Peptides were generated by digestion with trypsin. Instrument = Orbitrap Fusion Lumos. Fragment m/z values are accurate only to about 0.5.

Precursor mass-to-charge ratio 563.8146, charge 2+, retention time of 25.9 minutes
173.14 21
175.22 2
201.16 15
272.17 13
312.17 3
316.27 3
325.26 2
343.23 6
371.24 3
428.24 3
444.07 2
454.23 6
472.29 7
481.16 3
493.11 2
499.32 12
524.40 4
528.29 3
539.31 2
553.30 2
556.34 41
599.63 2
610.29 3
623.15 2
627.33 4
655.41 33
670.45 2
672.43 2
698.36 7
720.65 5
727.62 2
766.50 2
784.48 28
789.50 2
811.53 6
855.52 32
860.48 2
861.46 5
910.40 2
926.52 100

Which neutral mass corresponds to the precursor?
1125.615 Da, calculated as (m/z − 1.00728) × 2.

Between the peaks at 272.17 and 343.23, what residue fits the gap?
Gap 71.06: alanine (A), residue mass 71.04.

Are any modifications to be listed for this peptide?
The answer is no.

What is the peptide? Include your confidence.
TVAAEVGPAGVR
Confidence: 99%

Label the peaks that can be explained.
173.14 [a2]; 175.22 [y1]; 201.16 [b2]; 272.17 [b3]; 325.26 [b4-H2O]; 343.23 [b4]; 428.24 [y9++]; 454.23 [b5-H2O]; 472.29 [b5]; 499.32 [y5]; 553.30 [b6-H2O]; 556.34 [y6]; 610.29 [b7-H2O]; 655.41 [y7]; 784.48 [y8]; 855.52 [y9]; 926.52 [y10]

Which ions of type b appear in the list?
b2, b3, b4 and b5.

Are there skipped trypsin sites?
No missed cleavages.